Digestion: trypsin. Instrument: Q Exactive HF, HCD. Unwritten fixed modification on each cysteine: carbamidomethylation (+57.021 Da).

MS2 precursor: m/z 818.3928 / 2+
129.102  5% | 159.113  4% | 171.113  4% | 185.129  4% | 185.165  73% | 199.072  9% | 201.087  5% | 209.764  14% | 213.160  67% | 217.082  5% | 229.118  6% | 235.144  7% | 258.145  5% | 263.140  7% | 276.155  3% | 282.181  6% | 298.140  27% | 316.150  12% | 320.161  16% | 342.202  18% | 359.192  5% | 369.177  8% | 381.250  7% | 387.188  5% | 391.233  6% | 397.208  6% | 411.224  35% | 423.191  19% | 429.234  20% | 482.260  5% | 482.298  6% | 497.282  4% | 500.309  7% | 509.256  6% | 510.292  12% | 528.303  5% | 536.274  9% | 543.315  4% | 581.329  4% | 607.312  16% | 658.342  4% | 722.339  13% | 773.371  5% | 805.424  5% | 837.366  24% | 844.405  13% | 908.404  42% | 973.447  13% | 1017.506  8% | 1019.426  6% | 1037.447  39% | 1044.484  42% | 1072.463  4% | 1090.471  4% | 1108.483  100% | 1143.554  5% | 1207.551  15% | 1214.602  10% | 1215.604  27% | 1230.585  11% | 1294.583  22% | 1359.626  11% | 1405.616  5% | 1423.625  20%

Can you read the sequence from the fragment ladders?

Taking the precursor at m/z 818.3928 with its charge of 2+, we get a neutral mass of 1634.771 Da.

y series | from C-terminus | start H2O + H+ (19.018):
y2 276.155: +257.137 = a gap, perhaps E + K, or R + T
y3 423.191: +147.036 = M(+15.99)
y4 536.274: +113.083 = L/I
y5 607.312: +71.038 = A
y6 722.339: +115.027 = D
y7 837.366: +115.027 = D
y8 908.404: +71.038 = A
y9 1037.447: +129.043 = E
y10 1108.483: +71.036 = A
y11 1207.551: +99.068 = V
y12 1294.583: +87.032 = S
y13 1423.625: +129.042 = E
MH+ - last y ion: 212.15 = a gap, perhaps L/I + V

b ladder from the N-terminus, baseline proton = 1.007:
b2 213.160: +212.153 = a gap, perhaps L/I + V
b3 342.202: +129.042 = E
b4 429.234: +87.032 = S
b5 528.303: +99.069 = V

Combined: <gap 212.153>ESVAEADDALM[Oxidation]<gap 257.137>. These steps give only the mass of each gap. I and L are not distinguished.

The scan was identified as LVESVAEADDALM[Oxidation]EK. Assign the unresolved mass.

212.153: LV, 212.152 by calculation
257.137: EK, 257.138 by calculation
Calculated mass 1634.771 Da; observed 1634.771 Da.

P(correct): 0.99
Peak assignments:
  129.102 y1-H2O
  171.113 int(VA)
  185.129 int(AL)
  185.165 a2
  199.072 int(ES-H2O)
  201.087 int(AE)
  213.160 b2
  217.082 int(ES)
  229.118 int(VE)
  258.145 y2-H2O
  276.155 y2
  298.140 int(VES-H2O)
  316.150 int(VES)
  342.202 b3
  359.192 y3-CH4SO
  387.188 int(ESVA)
  411.224 b4-H2O
  423.191 y3
  429.234 b4
  500.309 a5
  510.292 b5-H2O
  528.303 b5
  536.274 y4
  543.315 y5-CH4SO
  581.329 b6-H2O
  607.312 y5
  658.342 y6-CH4SO
  722.339 y6
  773.371 y7-CH4SO
  837.366 y7
  844.405 y8-CH4SO
  908.404 y8
  973.447 y9-CH4SO
  1019.426 y9-H2O
  1037.447 y9
  1044.484 y10-CH4SO
  1090.471 y10-H2O
  1108.483 y10
  1143.554 y11-CH4SO
  1207.551 y11
  1230.585 y12-CH4SO
  1294.583 y12
  1359.626 y13-CH4SO
  1405.616 y13-H2O
  1423.625 y13